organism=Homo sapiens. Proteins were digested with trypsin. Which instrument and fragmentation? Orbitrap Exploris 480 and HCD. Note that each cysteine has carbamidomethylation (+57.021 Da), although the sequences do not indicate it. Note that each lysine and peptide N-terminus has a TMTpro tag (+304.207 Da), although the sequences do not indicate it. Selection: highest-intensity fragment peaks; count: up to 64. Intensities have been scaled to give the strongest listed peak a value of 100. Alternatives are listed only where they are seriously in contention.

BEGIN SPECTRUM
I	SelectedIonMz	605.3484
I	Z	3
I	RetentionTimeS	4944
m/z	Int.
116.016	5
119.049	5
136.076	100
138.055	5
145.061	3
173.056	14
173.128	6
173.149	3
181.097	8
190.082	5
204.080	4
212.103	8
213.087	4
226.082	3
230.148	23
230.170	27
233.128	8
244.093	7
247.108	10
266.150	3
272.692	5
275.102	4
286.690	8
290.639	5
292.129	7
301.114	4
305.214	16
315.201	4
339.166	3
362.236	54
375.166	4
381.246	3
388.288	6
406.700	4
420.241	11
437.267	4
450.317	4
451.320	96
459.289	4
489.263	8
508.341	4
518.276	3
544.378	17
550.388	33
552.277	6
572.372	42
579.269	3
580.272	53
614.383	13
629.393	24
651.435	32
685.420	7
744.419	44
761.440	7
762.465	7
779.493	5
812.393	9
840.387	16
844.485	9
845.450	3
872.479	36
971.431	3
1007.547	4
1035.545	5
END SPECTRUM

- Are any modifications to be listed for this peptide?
  Nope.

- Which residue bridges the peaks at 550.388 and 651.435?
  They sit 101.047 apart, and that matches threonine (T) (residue mass 101.048).

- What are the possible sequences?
  1) GPLGDQYQTVK: confident

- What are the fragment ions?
  451.320 [y1] | 550.388 [y2] | 651.435 [y3] | 779.493 [y4] | 362.236 [b1] | 459.289 [b2] | 572.372 [b3] | 629.393 [b4] | 744.419 [b5] | 872.479 [b6] | 1035.545 [b7] | 762.465 [y4-17] | 381.246 [y4-18^2] | 544.378 [a3] | 844.485 [a6] | 1007.547 [a7] | 145.061 [int(GD-28)] | 173.056 [int(GD)] | 244.093 [int(DQ)] | 292.129 [int(QY)] | 301.114 [int(GDQ)] | 136.076 [imm Y] | 305.214 [whole tag]
Probable second peptide in the scan: DCPYMCAYK [z=3] - 580.272 [b2] | 614.383 [y2] | 685.420 [y3] | 840.387 [b4] | 845.450 [y4] | 971.431 [b5]